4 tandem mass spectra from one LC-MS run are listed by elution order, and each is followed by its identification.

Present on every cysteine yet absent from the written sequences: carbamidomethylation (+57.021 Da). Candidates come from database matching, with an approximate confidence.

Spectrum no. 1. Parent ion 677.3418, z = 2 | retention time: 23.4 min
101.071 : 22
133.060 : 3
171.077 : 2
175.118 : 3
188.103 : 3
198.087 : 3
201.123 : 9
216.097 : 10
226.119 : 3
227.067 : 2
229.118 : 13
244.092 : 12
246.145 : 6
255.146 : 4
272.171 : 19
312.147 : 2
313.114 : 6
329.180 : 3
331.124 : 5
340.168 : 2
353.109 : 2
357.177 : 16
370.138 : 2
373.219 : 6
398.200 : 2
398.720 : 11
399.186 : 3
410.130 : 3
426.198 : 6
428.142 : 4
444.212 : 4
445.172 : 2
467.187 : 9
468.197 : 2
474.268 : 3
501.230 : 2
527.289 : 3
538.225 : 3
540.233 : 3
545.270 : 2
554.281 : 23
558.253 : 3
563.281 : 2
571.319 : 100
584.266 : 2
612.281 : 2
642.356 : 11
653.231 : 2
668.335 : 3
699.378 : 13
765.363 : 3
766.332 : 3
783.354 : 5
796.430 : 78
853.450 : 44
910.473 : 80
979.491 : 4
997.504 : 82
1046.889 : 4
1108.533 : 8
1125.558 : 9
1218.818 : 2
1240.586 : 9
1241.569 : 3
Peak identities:
  101.07 Imm-Q
  175.12 y1
  188.10 internal-QS-CO
  198.09 internal-QS-H2O
  201.12 a2
  216.10 internal-QS
  226.12 internal-PGA
  229.12 b2
  244.09 internal-DQ
  255.15 y2-NH3
  272.17 y2
  313.11 internal-DQS-H2O
  329.18 a3
  331.12 internal-DQS
  357.18 b3
  373.22 y3
  398.72 y8^2
  426.20 b4-H2O
  444.21 b4
  474.27 y4
  501.23 b5
  554.28 y12-H2O^2
  558.25 b6
  563.28 y12^2
  571.32 y5
  612.28 y13-NH3^2
  642.36 y6
  668.34 precursor-H2O^2
  699.38 y7
  766.33 b9-NH3
  783.35 b9
  796.43 y8
  853.45 y9
  910.47 y10
  979.49 y11-H2O
  997.50 y11
  1108.53 y12-NH3
  1125.56 y12
  1240.59 y13
Matches:
1) LDQSGGPGAPTTPR (high, 99%)
Mods: none
Calculated mass: 1352.6684 Da
Intensity explained: 90%

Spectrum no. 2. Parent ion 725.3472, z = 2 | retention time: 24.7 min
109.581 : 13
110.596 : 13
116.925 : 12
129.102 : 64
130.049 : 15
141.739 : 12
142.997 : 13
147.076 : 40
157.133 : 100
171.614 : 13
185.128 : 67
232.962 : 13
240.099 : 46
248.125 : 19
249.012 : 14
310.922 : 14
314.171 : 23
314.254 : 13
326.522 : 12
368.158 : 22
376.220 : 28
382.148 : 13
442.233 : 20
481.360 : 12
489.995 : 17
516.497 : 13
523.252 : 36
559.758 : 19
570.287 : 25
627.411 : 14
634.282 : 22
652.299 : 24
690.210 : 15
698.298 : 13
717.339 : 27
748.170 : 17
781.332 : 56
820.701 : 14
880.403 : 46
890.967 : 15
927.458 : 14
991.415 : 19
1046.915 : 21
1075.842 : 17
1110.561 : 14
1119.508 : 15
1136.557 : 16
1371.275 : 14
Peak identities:
  130.05 y1-NH3
  147.08 y1
  157.13 a2
  185.13 b2
  248.13 y2
  314.17 b3
  376.22 y3
  442.23 b4
  523.25 y4
  559.76 y9-H2O^2
  570.29 b5
  634.28 y5-H2O
  652.30 y5
  717.34 y6-CH4SO
  781.33 y6
  880.40 y7
  927.46 b8
  1119.51 y9-NH3
Matches:
1) ALEQQVEEM[Oxidation]KTQ (high, 99%)
Mods: oxidation on M9
Calculated mass: 1448.6817 Da
Intensity explained: 53%

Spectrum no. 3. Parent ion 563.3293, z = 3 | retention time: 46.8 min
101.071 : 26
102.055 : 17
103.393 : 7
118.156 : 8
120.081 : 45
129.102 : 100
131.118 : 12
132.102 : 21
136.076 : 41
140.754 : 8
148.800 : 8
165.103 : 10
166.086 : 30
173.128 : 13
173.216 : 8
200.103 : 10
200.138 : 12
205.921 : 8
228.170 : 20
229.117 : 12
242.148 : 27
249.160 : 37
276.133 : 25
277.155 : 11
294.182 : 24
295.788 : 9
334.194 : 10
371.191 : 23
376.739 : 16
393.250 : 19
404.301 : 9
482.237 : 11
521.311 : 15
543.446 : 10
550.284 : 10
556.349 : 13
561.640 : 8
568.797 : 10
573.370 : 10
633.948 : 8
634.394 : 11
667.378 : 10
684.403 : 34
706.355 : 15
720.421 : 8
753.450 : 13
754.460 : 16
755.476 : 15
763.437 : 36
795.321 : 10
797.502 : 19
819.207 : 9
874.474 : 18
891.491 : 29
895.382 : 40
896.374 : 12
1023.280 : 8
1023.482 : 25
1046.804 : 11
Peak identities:
  101.07 Imm-Q
  102.06 Imm-E
  120.08 Imm-F
  129.10 b2^2
  166.09 y1
  200.10 internal-AQ
  228.17 internal-KV
  229.12 internal-VE
  242.15 internal-QL
  277.16 y2-NH3
  294.18 y2
  334.19 b6-NH3^2
  371.19 internal-LQE
  393.25 y3
  521.31 y4
  556.35 b5
  634.39 y5
  667.38 b6-NH3
  684.40 b6
  753.45 b13-NH3^2
  763.44 y6
  797.50 b7
  874.47 y7-NH3
  891.49 y7
Matches:
1) KKVEAQLQELQVKF (high, 99%)
Mods: none
Calculated mass: 1686.9669 Da
Intensity explained: 54%

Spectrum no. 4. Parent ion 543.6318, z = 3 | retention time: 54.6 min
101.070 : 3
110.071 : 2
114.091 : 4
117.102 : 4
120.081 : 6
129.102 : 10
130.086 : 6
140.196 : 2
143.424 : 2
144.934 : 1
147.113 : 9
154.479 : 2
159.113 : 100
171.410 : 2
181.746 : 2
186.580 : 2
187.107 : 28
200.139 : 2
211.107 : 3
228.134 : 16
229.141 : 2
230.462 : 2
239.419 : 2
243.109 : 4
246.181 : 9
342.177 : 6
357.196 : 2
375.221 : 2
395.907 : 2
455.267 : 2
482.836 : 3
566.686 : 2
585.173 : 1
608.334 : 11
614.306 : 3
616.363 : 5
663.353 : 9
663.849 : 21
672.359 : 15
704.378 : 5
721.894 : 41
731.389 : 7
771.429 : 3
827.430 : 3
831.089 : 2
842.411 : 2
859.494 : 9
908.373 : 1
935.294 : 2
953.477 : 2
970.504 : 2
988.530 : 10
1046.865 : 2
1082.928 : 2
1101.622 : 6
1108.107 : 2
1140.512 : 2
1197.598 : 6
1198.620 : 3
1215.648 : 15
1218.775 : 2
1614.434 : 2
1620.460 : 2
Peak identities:
  101.07 Imm-Q
  129.10 y1-H2O
  130.09 y1-NH3
  147.11 y1
  159.11 a2
  187.11 b2
  200.14 internal-VQ-CO
  228.13 internal-VQ
  243.11 internal-QN
  246.18 y2
  342.18 internal-VQN
  357.20 y6-H2O^2
  375.22 y3
  608.33 y10^2
  616.36 y5
  663.35 y11-H2O^2
  663.85 y11-NH3^2
  672.36 y11^2
  721.89 y12^2
  731.39 y6
  771.43 y13^2
  859.49 y7
  970.50 y8-H2O
  988.53 y8
  1101.62 y9
  1198.62 y10-NH3
  1215.65 y10
Matches:
1) SVVQNLEKDLQEVK (high, 99%)
Mods: none
Calculated mass: 1627.8781 Da
Intensity explained: 81%

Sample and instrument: Sampled organism(s): Homo sapiens. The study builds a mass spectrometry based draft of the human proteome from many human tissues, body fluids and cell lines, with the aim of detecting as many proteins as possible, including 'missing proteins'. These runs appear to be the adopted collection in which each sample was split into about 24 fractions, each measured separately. Fragmentation by HCD.